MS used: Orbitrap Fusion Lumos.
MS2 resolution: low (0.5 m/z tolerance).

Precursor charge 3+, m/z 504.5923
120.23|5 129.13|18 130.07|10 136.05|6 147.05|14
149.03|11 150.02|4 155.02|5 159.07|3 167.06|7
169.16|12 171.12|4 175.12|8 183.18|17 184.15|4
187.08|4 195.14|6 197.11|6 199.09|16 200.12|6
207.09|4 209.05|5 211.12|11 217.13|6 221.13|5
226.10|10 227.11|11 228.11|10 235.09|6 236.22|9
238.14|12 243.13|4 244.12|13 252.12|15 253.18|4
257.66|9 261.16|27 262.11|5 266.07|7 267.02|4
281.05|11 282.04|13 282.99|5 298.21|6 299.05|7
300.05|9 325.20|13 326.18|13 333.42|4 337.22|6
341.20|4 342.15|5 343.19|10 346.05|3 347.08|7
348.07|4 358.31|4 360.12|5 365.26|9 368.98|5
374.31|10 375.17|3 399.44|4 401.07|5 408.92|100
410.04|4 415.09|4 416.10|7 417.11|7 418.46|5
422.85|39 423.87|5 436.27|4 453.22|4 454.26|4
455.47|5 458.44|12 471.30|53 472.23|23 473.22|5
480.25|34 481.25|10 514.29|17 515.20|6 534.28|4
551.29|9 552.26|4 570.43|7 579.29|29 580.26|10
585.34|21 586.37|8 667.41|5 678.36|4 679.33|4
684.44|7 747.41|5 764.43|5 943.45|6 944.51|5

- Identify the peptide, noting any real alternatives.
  {"HNLDVVS[Phospho]PVPINK": "confident"}

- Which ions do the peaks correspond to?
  {"129.13": "y1-H2O+", "147.05": "y1+", "183.18": "b3++", "235.09": "b2-NH3+", "236.22": "y4++", "243.13": "y2-H2O+", "244.12": "y2-NH3+", "252.12": "b2+", "261.16": "y2+", "337.22": "a3+", "365.26": "b3+", "374.31": "y3+ or b7-H3PO4++", "408.92": "y7-H2O++", "422.85": "b8-H3PO4++", "454.26": "y4-NH3+", "458.44": "y8-H2O++", "471.30": "y4+", "480.25": "b4+", "481.25": "b4+ M+1", "551.29": "a5+", "570.43": "y5+", "579.29": "b5+", "580.26": "b5+ M+1", "667.41": "y6+", "678.36": "b6+", "747.41": "b7-H3PO4+"}

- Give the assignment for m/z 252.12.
  m/z 252.12 is assigned as b2+, that is, the first 2 residues (HN), charge 1+.

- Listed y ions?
  y1, y2, y4, y5 and y6.

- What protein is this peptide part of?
  Rho GTPase-activating protein 5 (Arhgap5, P97393), residues 759 to 771.

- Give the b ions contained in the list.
  b2, b3, b4, b5 and b6.